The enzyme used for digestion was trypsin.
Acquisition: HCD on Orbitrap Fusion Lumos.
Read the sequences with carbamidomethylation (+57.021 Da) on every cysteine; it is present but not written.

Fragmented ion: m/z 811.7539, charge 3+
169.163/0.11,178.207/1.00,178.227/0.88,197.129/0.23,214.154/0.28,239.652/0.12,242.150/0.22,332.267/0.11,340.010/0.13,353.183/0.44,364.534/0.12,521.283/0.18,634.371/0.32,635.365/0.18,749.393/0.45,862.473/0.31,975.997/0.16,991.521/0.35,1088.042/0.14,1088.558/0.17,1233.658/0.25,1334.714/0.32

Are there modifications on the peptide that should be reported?
Yes: a diglycine remnant of ubiquitin on K11.

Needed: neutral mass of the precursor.
Taking the proton mass 1.00728 off the m/z and then multiplying by 3 gives 2432.240 Da.

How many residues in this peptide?
Residues: 19.

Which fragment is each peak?
214.154 a2 | 242.150 b2 | 353.183 b3-NH3 | 521.283 y4 | 634.371 y5 | 749.393 y6 | 862.473 y7 | 991.521 y8 | 1088.042 y17-NH3++ | 1233.658 y9 | 1334.714 y10

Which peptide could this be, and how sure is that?
QLQIDIDCLTK[+114.0429]EIDLFQAR
Probability: 0.99

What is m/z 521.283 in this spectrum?
m/z 521.283 = y4; the last 4 residues (FQAR), charge 1+.

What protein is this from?
TGF-beta-activated kinase 1 and MAP3K7-binding protein 2 (TAB2, Q9NYJ8), residues 601 to 619.

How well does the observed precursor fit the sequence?
The error is +1.2 ppm, given a calculated m/z of 811.7529.

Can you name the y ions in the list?
y4, y5, y6, y7, y8, y9 and y10.